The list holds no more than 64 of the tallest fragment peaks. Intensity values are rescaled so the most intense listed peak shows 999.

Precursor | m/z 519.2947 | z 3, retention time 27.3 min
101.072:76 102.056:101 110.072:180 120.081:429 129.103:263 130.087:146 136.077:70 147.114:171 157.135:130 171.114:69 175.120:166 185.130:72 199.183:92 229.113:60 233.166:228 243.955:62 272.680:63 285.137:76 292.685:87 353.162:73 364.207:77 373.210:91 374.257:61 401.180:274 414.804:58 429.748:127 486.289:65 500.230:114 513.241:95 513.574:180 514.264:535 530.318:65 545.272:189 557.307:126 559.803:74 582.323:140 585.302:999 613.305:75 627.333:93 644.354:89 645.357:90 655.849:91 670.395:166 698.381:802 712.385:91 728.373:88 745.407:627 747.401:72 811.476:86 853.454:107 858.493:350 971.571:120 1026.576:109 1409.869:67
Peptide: REDIALLTNHFVK
Confidence in the match: 99%
Mods: none
Elemental formula: C70H114N20O20
Calculated monoisotopic mass: 1554.8518 Da
Explained intensity: 75%
Cleavages seen: 10 of 12
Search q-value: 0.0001
Protein: Transcriptional regulator of acetoin/glycerol metabolism (SAMN02745219_01140, A0A1M6E879)
Position in protein: 523-535
Explained peaks: b5+ 585.302 | b6+ 698.381 | y6+ 745.407 | b4+ 514.264 | F immonium 120.081 | y7+ 858.493 | b3+ 401.180 | y1-H2O+ 129.103 | H immonium 110.072 | y1+ 147.114 | a6+ 670.395 | y1-NH3+ 130.087 | b10++ 582.323 | IA-CO internal 157.135 | y7++ 429.748 | a5+ 557.307 | y8+ 971.571 | TNHF internal 500.230 | b9+ 1026.576 | E immonium 102.056 | y5-NH3+ 627.333 | b11++ 655.849 | y6++ 373.210 | y5+ 644.354 | y6-NH3+ 728.373 | b7+ 811.476 | HF internal 285.137 | IA internal 185.130 | y4+ 530.318 | y8++ 486.289

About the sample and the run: Taxon: Desulfofundulus sp. TPOSR. Sample details: strain: TPOSR (DSM 110707); genome: GCF_011393055.1; material: cells; treatment: lactate (20 mM) as electron donor; time: mid-exponential phase. Digested with trypsin. For these measurements the instrument was Orbitrap Exploris 480 and fragmentation was done by HCD.